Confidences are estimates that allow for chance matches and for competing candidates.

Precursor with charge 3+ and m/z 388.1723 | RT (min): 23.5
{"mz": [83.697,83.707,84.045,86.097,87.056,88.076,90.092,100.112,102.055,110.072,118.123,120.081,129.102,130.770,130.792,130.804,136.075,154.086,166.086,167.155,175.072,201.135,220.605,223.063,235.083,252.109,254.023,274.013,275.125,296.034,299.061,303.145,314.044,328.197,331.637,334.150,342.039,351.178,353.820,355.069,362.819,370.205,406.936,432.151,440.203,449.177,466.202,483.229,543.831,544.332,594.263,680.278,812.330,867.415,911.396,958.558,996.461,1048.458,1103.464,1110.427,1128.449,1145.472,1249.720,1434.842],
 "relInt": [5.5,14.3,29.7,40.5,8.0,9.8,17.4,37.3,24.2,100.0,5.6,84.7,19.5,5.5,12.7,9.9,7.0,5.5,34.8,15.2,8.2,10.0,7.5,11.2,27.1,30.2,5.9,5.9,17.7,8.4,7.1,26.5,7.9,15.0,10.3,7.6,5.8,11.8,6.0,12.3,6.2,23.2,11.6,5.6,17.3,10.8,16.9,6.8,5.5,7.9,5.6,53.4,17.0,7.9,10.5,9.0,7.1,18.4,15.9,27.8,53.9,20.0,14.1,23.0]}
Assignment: NHVDQEHHF
Reliability: 99%
Also possible: none
Modifications: none | Precursor error: -0.1 ppm | Explained intensity: 50% | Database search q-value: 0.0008 | Species: Homo sapiens | Precursor neutral mass: 1161.495 Da
Peak identities: imm E-H2O (84.05), a1 (87.06), imm E (102.06), imm H (110.07), imm F (120.08), y1 (166.09), y3++ (220.61), b2-NH3 (235.08), b2 (252.11), int. HH (275.13), y2 (303.15), b3-NH3 (334.15), b3 (351.18), y3 (440.20), b4-NH3 (449.18), b4 (466.20), b5 (594.26), y5-NH3 (680.28), y6 (812.33), y7 (911.40), y8 (1048.46)

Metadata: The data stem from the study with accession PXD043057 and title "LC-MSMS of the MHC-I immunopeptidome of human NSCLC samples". Sample: Homo sapiens. Recorded for this sample: material: lung tumor tissue; clinical group: non-small cell lung carcinoma; extract: MHC class I immunoprecipitation (W6/32), eluted peptides. Data were acquired on peptides that had not been treated with a protease. Spectra from orbitrap.